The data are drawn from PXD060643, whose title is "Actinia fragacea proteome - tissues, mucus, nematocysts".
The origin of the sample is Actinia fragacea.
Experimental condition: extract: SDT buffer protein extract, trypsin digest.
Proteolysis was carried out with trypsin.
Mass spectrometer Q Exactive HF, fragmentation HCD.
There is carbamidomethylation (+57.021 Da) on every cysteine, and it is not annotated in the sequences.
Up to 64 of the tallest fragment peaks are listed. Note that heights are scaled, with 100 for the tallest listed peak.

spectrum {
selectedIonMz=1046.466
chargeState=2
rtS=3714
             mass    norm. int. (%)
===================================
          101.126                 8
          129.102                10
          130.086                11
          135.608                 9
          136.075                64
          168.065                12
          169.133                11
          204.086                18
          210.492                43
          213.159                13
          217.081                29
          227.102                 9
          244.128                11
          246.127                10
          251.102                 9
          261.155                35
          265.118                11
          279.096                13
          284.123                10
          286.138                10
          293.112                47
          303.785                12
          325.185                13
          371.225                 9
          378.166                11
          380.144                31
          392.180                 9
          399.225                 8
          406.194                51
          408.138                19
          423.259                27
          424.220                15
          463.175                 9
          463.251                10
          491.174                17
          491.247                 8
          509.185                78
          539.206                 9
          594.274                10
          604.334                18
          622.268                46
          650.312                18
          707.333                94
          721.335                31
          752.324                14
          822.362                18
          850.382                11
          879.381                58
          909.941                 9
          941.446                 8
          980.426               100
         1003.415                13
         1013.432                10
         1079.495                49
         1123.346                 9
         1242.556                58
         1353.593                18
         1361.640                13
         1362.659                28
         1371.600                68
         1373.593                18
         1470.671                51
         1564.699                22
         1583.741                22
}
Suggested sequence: unknown